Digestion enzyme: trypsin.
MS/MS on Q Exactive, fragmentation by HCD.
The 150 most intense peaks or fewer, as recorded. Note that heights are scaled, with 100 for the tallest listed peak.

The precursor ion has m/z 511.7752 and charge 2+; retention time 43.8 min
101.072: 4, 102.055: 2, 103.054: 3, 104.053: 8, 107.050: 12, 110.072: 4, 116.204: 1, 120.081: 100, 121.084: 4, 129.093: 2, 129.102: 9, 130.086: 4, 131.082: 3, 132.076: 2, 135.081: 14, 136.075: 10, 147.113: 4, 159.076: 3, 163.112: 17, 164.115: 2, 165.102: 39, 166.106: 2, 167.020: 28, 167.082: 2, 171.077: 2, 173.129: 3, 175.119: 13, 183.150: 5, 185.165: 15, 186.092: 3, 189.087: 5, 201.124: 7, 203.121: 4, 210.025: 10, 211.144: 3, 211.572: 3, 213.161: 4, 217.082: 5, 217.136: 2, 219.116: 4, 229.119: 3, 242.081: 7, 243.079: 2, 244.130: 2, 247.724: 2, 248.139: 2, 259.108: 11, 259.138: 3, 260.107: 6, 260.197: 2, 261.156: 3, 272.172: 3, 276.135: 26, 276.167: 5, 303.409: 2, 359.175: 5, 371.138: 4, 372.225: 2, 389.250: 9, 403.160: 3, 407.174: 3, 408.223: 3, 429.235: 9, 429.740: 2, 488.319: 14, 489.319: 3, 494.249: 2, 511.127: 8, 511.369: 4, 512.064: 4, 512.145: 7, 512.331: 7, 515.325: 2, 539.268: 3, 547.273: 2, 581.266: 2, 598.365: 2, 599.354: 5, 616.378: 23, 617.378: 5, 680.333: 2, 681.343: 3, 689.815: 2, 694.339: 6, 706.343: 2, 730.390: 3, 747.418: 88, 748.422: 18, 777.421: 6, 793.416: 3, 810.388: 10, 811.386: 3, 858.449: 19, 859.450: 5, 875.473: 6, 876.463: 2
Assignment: FQMQVLTR [0.99]
PTMs: none | Molecular formula: C45H75N13O12S | Calculated monoisotopic mass: 1021.5379 Da | Mass error: -2.0 ppm | Order not fixed by the main ion series: none
Explained peaks:
175.119,y1+ +R
276.167,y2+ +T
389.250,y3+ +L
488.319,y4+ +V
616.378,y5+ +Q
747.418,y6+ +M
875.473,y7+ +Q
276.135,b2+ +FQ
407.174,b3+ +M
259.138,y2-NH3+
372.225,y3-NH3+
598.365,y5-H2O+
599.354,y5-NH3+
730.390,y6-NH3+
858.449,y7-NH3+
429.235,y7-H2O++
259.108,b2-NH3+
248.139,a2+
185.165,int VL-CO
213.161,int VL
260.107,int QM
359.175,int MQV
101.072,immonium Q
104.053,immonium M
120.081,immonium F
121.084,immonium F iso1
429.740,y7-H2O++ iso1
489.319,y4+ iso1
617.378,y5+ iso1
748.422,y6+ iso1
859.450,y7-NH3+ iso1